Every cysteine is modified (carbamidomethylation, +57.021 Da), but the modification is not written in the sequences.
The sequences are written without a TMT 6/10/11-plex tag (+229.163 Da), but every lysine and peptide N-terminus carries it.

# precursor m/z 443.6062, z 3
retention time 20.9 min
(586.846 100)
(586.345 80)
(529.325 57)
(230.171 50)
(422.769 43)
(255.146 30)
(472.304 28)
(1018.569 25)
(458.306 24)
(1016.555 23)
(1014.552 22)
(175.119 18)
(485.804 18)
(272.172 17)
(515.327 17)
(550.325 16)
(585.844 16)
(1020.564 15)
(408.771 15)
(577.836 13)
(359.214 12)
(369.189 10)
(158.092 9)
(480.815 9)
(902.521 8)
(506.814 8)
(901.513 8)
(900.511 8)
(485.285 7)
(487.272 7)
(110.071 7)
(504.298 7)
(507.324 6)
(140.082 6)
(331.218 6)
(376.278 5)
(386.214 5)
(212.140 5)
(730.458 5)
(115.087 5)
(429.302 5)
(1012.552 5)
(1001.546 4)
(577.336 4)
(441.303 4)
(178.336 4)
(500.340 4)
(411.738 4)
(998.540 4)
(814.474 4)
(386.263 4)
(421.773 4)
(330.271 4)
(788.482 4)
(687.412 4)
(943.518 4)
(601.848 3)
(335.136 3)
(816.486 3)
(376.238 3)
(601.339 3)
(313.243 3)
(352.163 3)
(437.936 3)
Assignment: EQKVNPR - near certain, 99%
PTMs: only the fixed ones | Molecular formula: C52[13C]8H103N15[15N]2O16 | Theoretical neutral mass: 1327.7978 Da | Bond coverage: 6 of 6 | Protein match: Arginine--tRNA ligase, cytoplasmic (RARS1, P54136) | Protein positions: 129-135 | Neutral mass: 1327.797 Da | Residues whose order the peaks leave open: none
Explained peaks:
529.325 → b5++
230.171 → whole tag
422.769 → b3++
255.146 → y2-NH3+
472.304 → b4++
175.119 → y1+
485.804 → y6++
272.172 → y2+
359.214 → b1+
369.189 → y3-NH3+
158.092 → y1-NH3+
485.285 → y4+
487.272 → b2+
331.218 → a1+
386.214 → y3+
421.773 → y5++
437.936 → prec-NH3+++

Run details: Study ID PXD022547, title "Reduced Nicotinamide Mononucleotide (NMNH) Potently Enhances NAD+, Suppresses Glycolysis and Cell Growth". organism=Homo sapiens. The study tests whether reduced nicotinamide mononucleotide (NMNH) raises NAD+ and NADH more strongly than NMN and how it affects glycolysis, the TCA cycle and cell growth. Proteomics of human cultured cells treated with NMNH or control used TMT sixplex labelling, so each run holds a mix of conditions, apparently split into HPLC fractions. The sample: material: cultured cells. The digesting enzyme was trypsin. Instrument: Orbitrap Fusion Lumos, HCD.